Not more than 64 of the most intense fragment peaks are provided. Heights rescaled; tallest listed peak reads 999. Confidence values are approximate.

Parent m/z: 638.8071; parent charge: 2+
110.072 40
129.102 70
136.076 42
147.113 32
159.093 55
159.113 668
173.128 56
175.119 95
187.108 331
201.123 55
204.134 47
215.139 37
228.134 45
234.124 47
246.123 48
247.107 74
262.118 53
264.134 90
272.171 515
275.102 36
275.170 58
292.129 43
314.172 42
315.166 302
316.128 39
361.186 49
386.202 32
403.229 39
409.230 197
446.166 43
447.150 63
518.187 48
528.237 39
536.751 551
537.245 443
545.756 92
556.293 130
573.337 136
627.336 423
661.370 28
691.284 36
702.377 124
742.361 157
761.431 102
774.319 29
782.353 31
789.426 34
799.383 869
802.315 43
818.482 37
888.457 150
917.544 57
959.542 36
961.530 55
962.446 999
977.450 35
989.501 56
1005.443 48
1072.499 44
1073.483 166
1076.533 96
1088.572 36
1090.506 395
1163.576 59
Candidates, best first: {"SVQYGDAFHPR": "99%"}
PTMs: none
Molecular formula: C57H81N17O17
Intensity explained: 76%
Bond coverage: 9 of 10
Organism: Homo sapiens
Observed mass: 1275.600 Da
Labelled peaks:
m/z 110.072: Imm-H
m/z 136.076: Imm-Y
m/z 159.113: a2
m/z 175.119: y1
m/z 187.108: b2
m/z 228.134: internal VQ
m/z 264.134: internal QY-CO
m/z 272.171: y2
m/z 292.129: internal QY
m/z 314.172: y5++
m/z 315.166: b3
m/z 409.230: y3
m/z 536.751: y9-H2O++
m/z 537.245: y9-NH3++
m/z 545.756: y9++
m/z 556.293: y4
m/z 627.336: y5
m/z 742.361: y6
m/z 782.353: y7-NH3
m/z 799.383: y7
m/z 962.446: y8
m/z 977.450: a9
m/z 1005.443: b9
m/z 1072.499: y9-H2O
m/z 1073.483: y9-NH3
m/z 1090.506: y9

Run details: The sample originates from Homo sapiens. MS/MS fragmentation: HCD.